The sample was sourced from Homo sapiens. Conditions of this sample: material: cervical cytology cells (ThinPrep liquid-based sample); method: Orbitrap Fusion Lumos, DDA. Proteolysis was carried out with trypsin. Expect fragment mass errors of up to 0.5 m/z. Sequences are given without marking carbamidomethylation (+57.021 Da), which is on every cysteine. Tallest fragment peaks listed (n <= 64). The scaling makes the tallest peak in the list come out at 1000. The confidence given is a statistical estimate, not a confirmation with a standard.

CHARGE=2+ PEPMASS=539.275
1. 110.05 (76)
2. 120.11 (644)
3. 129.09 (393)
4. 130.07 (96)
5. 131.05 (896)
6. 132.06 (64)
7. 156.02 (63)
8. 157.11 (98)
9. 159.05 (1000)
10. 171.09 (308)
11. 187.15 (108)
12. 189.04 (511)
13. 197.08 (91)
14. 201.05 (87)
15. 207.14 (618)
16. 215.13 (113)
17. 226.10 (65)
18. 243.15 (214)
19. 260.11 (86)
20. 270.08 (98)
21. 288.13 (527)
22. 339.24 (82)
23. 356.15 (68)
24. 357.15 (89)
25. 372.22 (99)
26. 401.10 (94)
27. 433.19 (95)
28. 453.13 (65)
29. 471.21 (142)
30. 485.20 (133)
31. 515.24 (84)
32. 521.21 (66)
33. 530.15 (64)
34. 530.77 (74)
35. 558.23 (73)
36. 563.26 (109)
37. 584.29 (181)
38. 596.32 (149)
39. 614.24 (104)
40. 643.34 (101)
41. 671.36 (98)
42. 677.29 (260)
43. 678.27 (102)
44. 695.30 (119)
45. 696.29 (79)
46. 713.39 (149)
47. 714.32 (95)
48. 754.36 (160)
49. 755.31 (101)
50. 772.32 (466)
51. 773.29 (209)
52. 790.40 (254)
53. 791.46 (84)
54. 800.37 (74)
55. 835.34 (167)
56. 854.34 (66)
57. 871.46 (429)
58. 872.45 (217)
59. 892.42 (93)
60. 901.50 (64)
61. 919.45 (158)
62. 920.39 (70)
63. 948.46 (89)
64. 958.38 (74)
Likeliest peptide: SAELNKEVST
Chance of being right: 99%
Also possible: nothing close
Mods: none | Formula: C44H76N12O19 | Calculated monoisotopic mass: 1076.5350 Da | Bond coverage: 8 of 9 | Precursor neutral mass: 1076.535 Da | Order not fixed by the main ion series: S1-A2
Peaks accounted for: y1 at 120.11 | a2 at 131.05 | b2 at 159.05 | y2-H2O at 189.04 | y2 at 207.14 | a3 at 260.11 | b3-H2O at 270.08 | b3 at 288.13 | y6^2 at 339.24 | b4 at 401.10 | b5 at 515.24 | parent-H2O^2 at 530.15 | y5 at 563.26 | b6 at 643.34 | y6 at 677.29 | y6 isotope at 678.27 | b7-H2O at 754.36 | b7 at 772.32 | b7 isotope at 773.29 | y7 at 790.40 | y7 isotope at 791.46 | b8-NH3 at 854.34 | b8 at 871.46 | b8 isotope at 872.45 | y8-H2O at 901.50 | y8 at 919.45 | y8 isotope at 920.39 | b9 at 958.38